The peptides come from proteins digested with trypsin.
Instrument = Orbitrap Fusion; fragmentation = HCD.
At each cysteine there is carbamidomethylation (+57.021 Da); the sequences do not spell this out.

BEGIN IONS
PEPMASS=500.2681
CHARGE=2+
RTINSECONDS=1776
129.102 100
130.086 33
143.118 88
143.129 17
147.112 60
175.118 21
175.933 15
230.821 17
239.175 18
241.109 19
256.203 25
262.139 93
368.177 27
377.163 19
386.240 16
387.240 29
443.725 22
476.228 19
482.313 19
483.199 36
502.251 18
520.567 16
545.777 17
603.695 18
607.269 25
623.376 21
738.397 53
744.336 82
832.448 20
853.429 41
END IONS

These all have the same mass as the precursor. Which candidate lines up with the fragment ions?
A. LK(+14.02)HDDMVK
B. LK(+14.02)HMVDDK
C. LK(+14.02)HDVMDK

(B)

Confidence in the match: 0.90
Peak labels: 147.112 = y1, 262.139 = y2, 377.163 = y3, 476.228 = y4, 607.269 = y5, 744.336 = y6, 443.725 = y7++, 256.203 = b2, 623.376 = b5, 738.397 = b6, 853.429 = b7, 129.102 = y1-H2O, 130.086 = y1-NH3, 239.175 = b2-NH3, 368.177 = int HMV, 483.199 = int HMVD